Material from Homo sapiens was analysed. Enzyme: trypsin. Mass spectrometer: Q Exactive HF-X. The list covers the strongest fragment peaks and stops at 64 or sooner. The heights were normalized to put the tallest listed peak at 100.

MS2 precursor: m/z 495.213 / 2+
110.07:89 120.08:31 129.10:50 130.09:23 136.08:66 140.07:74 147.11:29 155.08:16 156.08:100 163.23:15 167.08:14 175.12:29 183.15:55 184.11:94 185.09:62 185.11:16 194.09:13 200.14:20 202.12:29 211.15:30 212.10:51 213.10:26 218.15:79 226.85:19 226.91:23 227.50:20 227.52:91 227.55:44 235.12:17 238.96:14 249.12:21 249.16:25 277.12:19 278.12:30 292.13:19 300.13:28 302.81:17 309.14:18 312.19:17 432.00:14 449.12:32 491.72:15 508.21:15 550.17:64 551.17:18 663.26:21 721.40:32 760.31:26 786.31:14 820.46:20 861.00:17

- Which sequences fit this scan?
  QTPLTC[Methylthio]SGH [99%]

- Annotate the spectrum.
  110.07: immonium H, 156.08: y(1), 202.12: a(2), 212.10: b(2)-18, 213.10: y(2), 300.13: y(3), 312.19: int. TPL, 449.12: y(4), 550.17: y(5), 663.26: y(6), 760.31: y(7)

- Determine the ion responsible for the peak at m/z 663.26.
  m/z 663.26 is due to y(6), that is, the last 6 residues (LTCSGH), charge 1+.

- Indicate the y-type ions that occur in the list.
  y1, y2, y3, y4, y5, y6 and y7.

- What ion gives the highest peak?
  Peak m/z 156.08 -> y(1): the last residue (H), charge 1+.